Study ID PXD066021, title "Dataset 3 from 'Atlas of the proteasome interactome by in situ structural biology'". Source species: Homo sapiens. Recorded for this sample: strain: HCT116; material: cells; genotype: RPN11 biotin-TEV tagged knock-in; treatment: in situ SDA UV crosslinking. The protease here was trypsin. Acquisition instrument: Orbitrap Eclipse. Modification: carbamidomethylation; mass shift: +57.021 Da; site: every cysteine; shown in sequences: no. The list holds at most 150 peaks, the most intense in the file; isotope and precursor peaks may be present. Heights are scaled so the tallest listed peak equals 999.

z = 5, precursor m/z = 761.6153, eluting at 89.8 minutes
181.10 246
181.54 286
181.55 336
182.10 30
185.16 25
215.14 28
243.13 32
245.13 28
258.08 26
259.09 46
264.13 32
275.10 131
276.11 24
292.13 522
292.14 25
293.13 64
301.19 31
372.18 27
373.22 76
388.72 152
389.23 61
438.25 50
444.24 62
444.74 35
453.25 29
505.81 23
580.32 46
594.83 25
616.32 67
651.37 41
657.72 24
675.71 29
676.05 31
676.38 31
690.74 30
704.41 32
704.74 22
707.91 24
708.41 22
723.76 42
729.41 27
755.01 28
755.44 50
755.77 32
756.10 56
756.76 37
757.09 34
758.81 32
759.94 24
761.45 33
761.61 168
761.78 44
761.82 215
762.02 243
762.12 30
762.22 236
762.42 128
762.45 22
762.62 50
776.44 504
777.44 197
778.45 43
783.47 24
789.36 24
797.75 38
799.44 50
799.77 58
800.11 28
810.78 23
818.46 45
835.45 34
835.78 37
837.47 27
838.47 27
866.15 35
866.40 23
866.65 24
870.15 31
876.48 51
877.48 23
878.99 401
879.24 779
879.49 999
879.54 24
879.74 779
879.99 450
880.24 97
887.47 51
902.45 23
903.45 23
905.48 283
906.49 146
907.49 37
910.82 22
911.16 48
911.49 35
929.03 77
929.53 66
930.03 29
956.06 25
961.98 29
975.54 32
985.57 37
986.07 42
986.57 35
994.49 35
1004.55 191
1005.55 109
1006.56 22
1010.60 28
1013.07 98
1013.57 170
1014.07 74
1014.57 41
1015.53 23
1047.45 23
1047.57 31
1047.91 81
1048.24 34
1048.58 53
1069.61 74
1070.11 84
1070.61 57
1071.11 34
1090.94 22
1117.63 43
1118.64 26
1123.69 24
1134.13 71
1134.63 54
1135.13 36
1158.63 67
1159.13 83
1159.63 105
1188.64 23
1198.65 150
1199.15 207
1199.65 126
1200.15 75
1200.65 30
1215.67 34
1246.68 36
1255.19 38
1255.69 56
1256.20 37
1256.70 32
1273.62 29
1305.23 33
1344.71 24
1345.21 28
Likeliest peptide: YQPFKPLSIGGIIILKDTSEDIEELVEPVAAHGPK, probability 99%
Modified residues: none; Error: +0.1 ppm; Backbone bonds with an ion: 15 of 34; Protein's organism: Homo sapiens; Observed mass: 3803.040 Da
Peaks accounted for: 264.13 [a(2)], 275.10 [b(2)-NH3], 276.11 [b(2)-NH3 M+1], 292.13 [b(2)], 292.14 [internal HGP], 293.13 [b(2) M+1], 301.19 [y(3)], 372.18 [internal IEE], 373.22 [internal PFK], 388.72 [y(8)^2], 389.23 [y(8)^2 M+1], 438.25 [y(4)], 444.24 [y(9)-H2O^2], 444.74 [y(9)-H2O^2 M+1], 453.25 [y(9)^2], 580.32 [y(6)], 594.83 [b(11)^2], 651.37 [b(12)^2], 707.91 [b(13)^2], 708.41 [b(13)^2 M+1], 755.44 [b(14)-H2O^2], 761.61 [parent^5], 761.82 [parent^5 M+1], 762.02 [parent^5 M+2], 762.22 [parent^5 M+3], 776.44 [y(8)], 777.44 [y(8) M+1], 778.45 [y(8) M+2], 887.47 [y(9)-H2O], 905.48 [y(9)], 906.49 [y(9) M+1], 907.49 [y(9) M+2], 910.82 [y(26)^3], 911.16 [y(26)^3 M+1], 911.49 [y(26)^3 M+2], 1004.55 [y(10)], 1005.55 [y(10) M+1], 1006.56 [y(10) M+2], 1047.57 [y(30)^3], 1047.91 [y(30)^3 M+1], 1048.24 [y(30)^3 M+2], 1048.58 [y(30)^3 M+3], 1117.63 [y(11)], 1118.64 [y(11) M+1], 1158.63 [b(21)^2], 1159.13 [b(21)^2 M+1], 1159.63 [b(21)^2 M+2], 1188.64 [b(11)], 1246.68 [y(12)]